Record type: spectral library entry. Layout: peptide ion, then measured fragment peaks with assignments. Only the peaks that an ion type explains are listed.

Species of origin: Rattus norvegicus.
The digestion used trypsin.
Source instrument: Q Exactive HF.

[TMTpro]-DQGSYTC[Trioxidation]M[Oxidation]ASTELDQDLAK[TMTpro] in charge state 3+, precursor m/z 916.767
(305.215, 14) = tag ion
(359.120, 10) = internal-DQD
(420.242, 25) = b1
(451.320, 100) = y1
(522.358, 85) = y2
(548.301, 27) = b2
(605.323, 15) = b3
(635.442, 36) = y3
(692.355, 33) = b4
(750.470, 32) = y4
(837.405, 15) = b5-H2O
(855.417, 48) = b5
(861.502, 13) = y5-NH3
(878.528, 14) = y5
(938.451, 16) = b6-H2O
(956.465, 43) = b6
(993.556, 27) = y6
(1089.450, 11) = b7-H2O
(1106.640, 11) = y7
(1254.495, 18) = b8
Probability: 90%